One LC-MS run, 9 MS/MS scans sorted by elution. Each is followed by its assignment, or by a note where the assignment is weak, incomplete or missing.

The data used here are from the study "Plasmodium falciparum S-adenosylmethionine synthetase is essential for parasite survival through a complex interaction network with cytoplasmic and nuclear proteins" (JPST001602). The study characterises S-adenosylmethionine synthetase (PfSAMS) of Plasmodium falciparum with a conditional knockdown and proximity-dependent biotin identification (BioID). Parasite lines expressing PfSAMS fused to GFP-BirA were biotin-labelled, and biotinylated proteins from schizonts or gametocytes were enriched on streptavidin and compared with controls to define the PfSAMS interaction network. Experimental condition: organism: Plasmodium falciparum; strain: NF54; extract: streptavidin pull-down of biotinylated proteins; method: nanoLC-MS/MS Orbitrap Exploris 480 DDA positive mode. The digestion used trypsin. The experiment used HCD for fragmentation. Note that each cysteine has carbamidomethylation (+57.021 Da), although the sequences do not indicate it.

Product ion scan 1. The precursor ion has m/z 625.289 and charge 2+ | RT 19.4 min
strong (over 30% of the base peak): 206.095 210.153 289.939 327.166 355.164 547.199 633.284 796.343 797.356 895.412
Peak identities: no ion series assigned
Putative peptide: unknown

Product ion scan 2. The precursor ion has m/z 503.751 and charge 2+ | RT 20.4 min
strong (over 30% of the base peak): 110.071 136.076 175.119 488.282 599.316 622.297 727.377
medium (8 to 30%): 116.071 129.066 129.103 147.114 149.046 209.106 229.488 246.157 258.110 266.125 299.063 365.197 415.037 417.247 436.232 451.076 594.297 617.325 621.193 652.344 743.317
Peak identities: no ion series assigned
Putative peptide: no peptide assigned

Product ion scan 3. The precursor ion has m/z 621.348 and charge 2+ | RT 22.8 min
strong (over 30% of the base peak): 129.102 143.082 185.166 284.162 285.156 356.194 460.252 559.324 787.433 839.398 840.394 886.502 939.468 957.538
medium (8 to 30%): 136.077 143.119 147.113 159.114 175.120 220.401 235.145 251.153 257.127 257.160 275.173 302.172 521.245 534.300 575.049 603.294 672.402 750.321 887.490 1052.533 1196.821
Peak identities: y1 +K at 147.113; y3 +AG at 275.173; y5 +GQ at 460.252; y6 +V at 559.324; y7 +I at 672.402; y8 +D at 787.433; y9 +V at 886.502; y10 +A at 957.538; b3 +VGQ at 285.156; b4 +A at 356.194; y11-H2O++ at 534.300; a2 at 129.102; a3 at 257.160; internal GQA at 257.127
Putative peptide: VGQAVDIVGQAGK, probability 90%
Elemental formula: C53H92N16O18

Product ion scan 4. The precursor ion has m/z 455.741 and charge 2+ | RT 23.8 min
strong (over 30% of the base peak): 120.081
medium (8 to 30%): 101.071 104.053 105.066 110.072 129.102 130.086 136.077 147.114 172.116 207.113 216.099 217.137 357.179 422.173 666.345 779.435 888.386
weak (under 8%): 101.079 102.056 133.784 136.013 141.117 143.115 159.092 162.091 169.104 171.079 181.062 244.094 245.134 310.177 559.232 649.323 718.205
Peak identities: y1 +K at 147.114; y2 +Y at 310.177; y5 +DQL at 666.345; y6 +L at 779.435; b2 +ML at 245.134; y1-H2O at 129.102; y1-NH3 at 130.086; y5-NH3 at 649.323; a2 at 217.137; internal LDQ at 357.179; imm. Q at 101.071; imm. M at 104.053; imm. Y at 136.077
Putative peptide: MLDQLYK, probability 70%

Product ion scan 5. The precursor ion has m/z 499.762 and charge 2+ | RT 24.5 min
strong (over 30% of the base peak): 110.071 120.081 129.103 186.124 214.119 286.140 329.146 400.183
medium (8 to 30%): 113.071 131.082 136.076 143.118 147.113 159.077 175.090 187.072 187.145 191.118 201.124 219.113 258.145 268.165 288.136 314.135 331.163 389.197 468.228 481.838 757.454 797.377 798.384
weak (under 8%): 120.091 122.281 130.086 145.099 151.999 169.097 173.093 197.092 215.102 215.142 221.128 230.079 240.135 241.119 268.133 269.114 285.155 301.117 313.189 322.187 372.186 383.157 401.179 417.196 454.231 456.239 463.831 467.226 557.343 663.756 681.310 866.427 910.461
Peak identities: no ion series assigned
Putative peptide: no peptide assigned

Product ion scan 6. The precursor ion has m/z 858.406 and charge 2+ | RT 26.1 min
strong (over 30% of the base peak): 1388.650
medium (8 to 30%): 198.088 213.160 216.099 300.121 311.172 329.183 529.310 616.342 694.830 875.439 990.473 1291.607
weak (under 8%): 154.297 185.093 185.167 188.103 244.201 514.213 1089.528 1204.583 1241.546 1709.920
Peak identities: no ion series assigned
Putative peptide: unassigned

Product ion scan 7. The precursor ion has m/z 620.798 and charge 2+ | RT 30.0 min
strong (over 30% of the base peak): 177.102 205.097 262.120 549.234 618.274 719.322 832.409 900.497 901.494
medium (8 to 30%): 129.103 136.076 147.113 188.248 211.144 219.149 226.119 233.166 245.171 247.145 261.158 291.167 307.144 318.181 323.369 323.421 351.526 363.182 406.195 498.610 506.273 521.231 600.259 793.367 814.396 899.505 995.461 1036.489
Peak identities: no ion series assigned
Putative peptide: no peptide assigned

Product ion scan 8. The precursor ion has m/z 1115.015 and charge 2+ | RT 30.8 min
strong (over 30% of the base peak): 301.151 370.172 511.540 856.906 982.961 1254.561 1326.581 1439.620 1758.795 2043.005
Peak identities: y14 at 1439.620; y17 +GYV at 1758.795; b3 +NSV at 301.151
Putative peptide: NSVAVGYVGCGSVADLSEADMK, probability 60%

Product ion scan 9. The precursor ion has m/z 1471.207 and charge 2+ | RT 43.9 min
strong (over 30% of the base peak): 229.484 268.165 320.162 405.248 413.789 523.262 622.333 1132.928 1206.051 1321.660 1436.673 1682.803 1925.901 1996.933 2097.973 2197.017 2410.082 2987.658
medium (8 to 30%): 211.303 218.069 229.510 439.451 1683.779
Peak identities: no ion series assigned
Putative peptide: unknown